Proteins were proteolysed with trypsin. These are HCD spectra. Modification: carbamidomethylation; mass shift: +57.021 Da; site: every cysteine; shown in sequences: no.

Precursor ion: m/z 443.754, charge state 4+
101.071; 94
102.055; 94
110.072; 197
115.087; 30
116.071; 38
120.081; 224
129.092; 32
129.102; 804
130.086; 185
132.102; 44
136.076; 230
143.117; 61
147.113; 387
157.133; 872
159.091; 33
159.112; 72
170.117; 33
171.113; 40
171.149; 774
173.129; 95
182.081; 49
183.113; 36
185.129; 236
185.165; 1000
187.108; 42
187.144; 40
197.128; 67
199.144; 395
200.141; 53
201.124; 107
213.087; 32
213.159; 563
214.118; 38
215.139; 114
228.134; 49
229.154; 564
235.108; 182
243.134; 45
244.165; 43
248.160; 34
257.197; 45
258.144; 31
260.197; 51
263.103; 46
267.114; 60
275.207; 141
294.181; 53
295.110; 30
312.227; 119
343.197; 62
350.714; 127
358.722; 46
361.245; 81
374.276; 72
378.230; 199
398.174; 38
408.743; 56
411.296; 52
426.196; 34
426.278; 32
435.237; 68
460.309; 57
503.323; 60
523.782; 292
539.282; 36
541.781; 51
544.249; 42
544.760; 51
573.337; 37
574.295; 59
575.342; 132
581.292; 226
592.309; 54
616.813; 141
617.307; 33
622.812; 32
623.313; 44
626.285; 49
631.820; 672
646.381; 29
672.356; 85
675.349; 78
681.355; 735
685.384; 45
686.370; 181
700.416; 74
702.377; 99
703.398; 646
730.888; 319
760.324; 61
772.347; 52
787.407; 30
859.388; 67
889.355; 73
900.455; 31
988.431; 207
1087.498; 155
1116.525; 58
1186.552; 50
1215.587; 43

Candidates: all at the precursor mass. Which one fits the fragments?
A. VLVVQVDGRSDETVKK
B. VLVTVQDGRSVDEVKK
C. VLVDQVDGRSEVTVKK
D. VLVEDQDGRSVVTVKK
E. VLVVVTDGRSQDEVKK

E, i.e. VLVVVTDGRSQDEVKK. Totals of matched b and y ions: 9 for A, 7 for B, 7 for C, 7 for D and 12 for E.

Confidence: secure
Annotation: y1 +K 147.113, y2 +K 275.207, y3 +V 374.276, y4 +E 503.323, y9^2 523.782, y10^2 +D 581.292, y11^2 +T 631.820, y12^2 +V 681.355, y13^2 +V 730.888, b2 +VL 213.159, b3 +V 312.227, b4 +V 411.296, y1-18 129.102, y1-17 130.086, y2-18 257.197, y11-18^2 622.812, a2 185.165, immonium Q 101.071, immonium E 102.055, y11-18^2+i 623.313